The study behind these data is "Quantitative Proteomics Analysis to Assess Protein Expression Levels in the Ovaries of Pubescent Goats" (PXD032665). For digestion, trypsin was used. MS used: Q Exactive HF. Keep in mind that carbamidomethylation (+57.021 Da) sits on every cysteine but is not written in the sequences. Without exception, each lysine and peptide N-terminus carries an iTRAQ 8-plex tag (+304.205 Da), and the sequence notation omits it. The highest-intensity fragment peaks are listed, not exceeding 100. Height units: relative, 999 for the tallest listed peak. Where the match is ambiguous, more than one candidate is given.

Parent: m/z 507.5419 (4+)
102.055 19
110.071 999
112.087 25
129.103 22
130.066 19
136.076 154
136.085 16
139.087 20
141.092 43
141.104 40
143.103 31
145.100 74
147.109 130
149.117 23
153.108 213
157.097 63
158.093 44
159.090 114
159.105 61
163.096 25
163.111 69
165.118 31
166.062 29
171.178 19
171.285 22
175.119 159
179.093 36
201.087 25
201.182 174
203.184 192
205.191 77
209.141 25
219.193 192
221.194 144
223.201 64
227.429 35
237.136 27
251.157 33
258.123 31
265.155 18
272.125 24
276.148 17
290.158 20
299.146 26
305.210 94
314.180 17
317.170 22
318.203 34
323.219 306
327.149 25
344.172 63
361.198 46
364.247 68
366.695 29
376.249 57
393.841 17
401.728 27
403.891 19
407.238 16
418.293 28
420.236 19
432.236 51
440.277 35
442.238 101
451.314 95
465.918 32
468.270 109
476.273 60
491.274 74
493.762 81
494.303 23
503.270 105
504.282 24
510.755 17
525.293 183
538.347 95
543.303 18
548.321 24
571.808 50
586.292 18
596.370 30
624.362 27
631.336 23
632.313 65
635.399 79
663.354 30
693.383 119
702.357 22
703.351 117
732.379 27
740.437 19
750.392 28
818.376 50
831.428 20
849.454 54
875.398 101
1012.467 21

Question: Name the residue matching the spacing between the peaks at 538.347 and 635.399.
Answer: Between the peaks lies a gap of 97.052, matching proline (P), for which the residue mass is 97.053.

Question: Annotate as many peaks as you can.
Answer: 451.31 y_1 | 538.35 y_2 | 635.40 y_3 | 318.20 y_3^2+ | 740.44 y_11^2+ | 376.25 b_1 | 491.27 b_2 | 750.39 b_5 | 849.45 b_6 | 493.76 b_7^2+ | 543.30 b_8^2+ | 571.81 b_9^2+ | 631.34 b_4-H2O | 632.31 b_4-NH3 | 732.38 b_5-H2O | 407.24 HVGI internal | 110.07 Imm-H | 305.21 tag ion

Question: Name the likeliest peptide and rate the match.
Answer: {"AN(deam)GTTVHVGIHPSK": "firm"}